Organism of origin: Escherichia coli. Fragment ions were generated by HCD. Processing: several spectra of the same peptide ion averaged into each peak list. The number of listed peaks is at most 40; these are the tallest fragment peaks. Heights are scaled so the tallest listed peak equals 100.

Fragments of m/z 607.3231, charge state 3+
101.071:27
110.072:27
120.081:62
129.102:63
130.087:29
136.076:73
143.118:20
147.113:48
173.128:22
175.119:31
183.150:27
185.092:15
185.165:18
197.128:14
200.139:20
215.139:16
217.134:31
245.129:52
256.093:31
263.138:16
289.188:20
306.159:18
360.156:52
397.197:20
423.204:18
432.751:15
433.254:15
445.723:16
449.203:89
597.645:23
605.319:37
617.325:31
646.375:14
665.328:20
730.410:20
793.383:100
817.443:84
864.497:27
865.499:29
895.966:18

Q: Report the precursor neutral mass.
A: 1818.947 Da, found by subtracting 1.00728 from the m/z and multiplying the difference by 3.

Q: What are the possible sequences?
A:
#1 LEGHLDQPLSLDNVAAK (very high, 99%)

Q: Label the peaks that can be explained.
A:
ion	m/z
y(1)	147.113
y(3)	289.188
y(6)	617.325
y(7)	730.410
y(8)	817.443
b(6)	665.328
b(7)	793.383
b(7)(2+)	397.197
b(8)(2+)	445.723
y(1)-H2O	129.102
y(1)-NH3	130.087
y(2)-H2O	200.139
a(2)	215.139
internal GHLD	423.204
Imm-Q	101.071
Imm-H	110.072

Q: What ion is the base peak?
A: m/z 793.383 = b(7); the first 7 residues (LEGHLDQ), charge 1+.

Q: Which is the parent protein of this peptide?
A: Right origin-binding protein (rob, P0ACI0), residues 14 to 30.

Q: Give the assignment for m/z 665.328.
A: At m/z 665.328: b(6), corresponding to the first 6 residues (LEGHLD), charge 1+.

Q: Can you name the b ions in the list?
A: b6, b7 and b8.